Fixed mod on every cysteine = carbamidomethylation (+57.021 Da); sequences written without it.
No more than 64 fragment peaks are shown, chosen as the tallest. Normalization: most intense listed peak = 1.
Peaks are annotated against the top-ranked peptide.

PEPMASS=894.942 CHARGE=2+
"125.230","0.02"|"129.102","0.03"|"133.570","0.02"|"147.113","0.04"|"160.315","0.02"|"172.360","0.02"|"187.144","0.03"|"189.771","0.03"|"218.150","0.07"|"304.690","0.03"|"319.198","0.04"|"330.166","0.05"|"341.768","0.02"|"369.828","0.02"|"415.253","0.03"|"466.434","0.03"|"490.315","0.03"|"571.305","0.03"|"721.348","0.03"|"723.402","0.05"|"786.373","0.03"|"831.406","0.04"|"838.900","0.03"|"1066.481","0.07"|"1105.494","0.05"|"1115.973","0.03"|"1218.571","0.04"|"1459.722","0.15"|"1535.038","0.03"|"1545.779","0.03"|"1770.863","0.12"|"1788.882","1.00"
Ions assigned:
y1+ +K	147.113
y2+ +A	218.150
y3+ +T	319.198
y6+ +KEF	723.402
y9+ +NMD(na)	1105.494
y10+ +L	1218.571
y12+ +LQ	1459.722
b3+ +ITD	330.166
b5+ +LQ	571.305
b9+	1066.481
b13++	786.373
y1-H2O+	129.102
a2+	187.144
p+	1788.882
Leading candidate: ITDLQLNMDKEFTAK and a sodium ion in place of a proton (+21.982 Da), position not fixed by the fragments [90%]
Protein: YNCE-like beta-propeller domain-containing protein (NCAV_0415, A0A2K5APS5)
Protein positions: 211-225

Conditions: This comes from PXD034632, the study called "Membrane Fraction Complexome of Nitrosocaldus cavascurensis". The sample derives from Candidatus Nitrosocaldus cavascurensis. Peptides were generated by digestion with trypsin. The instrument was Q Exactive HF. The peak lists were processed by MaxQuant, which moves fragments of known charge to their 1+ m/z.